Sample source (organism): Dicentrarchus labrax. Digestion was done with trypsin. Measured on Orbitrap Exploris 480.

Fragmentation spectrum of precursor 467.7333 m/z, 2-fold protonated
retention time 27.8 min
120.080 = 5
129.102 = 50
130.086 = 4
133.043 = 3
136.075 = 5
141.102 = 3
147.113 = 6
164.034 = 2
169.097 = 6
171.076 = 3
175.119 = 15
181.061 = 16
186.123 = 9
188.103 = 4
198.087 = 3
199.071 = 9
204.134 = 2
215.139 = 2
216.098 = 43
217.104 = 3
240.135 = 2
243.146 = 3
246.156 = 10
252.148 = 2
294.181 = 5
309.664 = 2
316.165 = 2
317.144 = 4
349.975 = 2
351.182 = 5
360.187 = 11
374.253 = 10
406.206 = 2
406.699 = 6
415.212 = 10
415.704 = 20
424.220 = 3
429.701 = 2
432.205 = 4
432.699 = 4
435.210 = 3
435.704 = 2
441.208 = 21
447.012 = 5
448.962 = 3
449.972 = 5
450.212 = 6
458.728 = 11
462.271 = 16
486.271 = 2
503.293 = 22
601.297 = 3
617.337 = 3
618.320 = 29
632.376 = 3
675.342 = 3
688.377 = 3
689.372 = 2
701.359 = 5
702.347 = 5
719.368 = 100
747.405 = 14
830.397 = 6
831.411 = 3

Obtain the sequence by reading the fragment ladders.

The 2+ precursor at m/z 467.7333 corresponds to a neutral mass of 933.452 Da.

From a start of water plus a proton (19.018), the y ions read from the C-terminal end:
y1 175.119: +156.101 = R
y2 246.156: +71.037 = A
y3 374.253: +128.097 = K
y4 503.293: +129.040 = E
y5 618.320: +115.027 = D
y6 719.368: +101.048 = T
Final y -> MH+: 215.09 = perhaps N + T, or Q + S (order unknown)

b series read N-terminus first; origin at a proton (1.007):
b2 216.098: +215.091 = perhaps N + T, or Q + S (order unknown)
b3 317.144: +101.046 = T

What the steps support is [215.091]TDEKAR; they leave the rest open.

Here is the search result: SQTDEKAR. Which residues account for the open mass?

215.091 = SQ (calculated 215.091)
Peptide mass: 933.452 Da (calculated).

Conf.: near certain, 99%
Marked peaks: 175.119 y1 | 246.156 y2 | 374.253 y3 | 503.293 y4 | 252.148 y4 2+ | 618.320 y5 | 309.664 y5 2+ | 719.368 y6 | 360.187 y6 2+ | 424.220 y7 2+ | 216.098 b2 | 317.144 b3 | 486.271 y4-NH3 | 243.146 y4-H2O 2+ | 601.297 y5-NH3 | 701.359 y6-H2O | 702.347 y6-NH3 | 351.182 y6-H2O 2+ | 830.397 y7-NH3 | 415.212 y7-H2O 2+ | 415.704 y7-NH3 2+ | 198.087 b2-H2O | 199.071 b2-NH3 | 188.103 a2 | 458.728 precursor-H2O 2+